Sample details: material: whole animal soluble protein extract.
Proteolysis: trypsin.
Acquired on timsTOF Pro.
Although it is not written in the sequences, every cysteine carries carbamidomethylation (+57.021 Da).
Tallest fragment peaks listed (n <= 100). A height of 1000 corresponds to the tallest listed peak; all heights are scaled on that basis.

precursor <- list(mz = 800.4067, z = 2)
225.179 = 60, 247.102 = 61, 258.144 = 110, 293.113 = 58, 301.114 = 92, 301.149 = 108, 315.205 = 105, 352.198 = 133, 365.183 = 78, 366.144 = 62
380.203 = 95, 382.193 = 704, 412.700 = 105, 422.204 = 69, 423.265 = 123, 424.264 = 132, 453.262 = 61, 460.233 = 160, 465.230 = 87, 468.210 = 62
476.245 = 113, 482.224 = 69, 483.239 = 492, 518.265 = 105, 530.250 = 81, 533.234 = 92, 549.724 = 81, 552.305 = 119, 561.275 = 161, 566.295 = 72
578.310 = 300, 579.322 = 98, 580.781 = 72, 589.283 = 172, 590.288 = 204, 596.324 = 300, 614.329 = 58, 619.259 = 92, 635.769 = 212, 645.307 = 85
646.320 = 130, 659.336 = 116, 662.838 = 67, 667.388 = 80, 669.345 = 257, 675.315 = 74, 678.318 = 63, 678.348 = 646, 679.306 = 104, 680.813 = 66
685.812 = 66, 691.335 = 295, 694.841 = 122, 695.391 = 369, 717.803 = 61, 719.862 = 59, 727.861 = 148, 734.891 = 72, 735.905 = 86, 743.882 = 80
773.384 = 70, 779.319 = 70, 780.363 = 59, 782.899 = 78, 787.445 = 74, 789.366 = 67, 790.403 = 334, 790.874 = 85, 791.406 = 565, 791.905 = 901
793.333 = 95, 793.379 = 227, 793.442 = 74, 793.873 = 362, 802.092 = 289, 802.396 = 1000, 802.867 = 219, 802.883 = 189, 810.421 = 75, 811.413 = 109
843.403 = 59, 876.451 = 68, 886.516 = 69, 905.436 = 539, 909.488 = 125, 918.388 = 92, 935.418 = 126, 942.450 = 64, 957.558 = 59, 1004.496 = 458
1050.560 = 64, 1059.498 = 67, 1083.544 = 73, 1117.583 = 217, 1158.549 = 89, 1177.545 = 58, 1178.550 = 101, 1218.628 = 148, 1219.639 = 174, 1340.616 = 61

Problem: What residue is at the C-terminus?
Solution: Residue: lysine (K).

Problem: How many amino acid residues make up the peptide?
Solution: 14 amino acid residues.

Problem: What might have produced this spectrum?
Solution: MLHTLVDVTNSNQK, probability 90%

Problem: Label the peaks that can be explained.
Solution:
ion	m/z
y2-NH3	258.144
internal LHT	352.198
b3	382.193
b4-H2O	465.230
y4	476.245
b4	483.239
b5-H2O	578.310
y5	590.288
b5	596.324
y12-H2O(2+)	669.345
y12(2+)	678.348
y6	691.335
b6	695.391
y13(2+)	734.891
y7-NH3	773.384
y7	790.403
precursor-H2O(2+)	791.406
precursor-NH3(2+)	791.905
b7	810.421
y8	905.436
b8	909.488
y9	1004.496
y10	1117.583
y11	1218.628
y11 iso1	1219.639

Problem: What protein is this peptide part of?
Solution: EF-hand domain-containing protein (EDS130_LOCUS14802, A0A814GQ34, Adineta ricciae), residues 902 to 915; the same sequence is also encoded elsewhere (other genes: 3).

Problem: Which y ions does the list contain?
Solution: y4, y5, y6, y7, y8, y9, y10, y11, y12 and y13.

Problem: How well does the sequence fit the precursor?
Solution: Theoretical m/z = 800.4116, thus error = -6.1 ppm.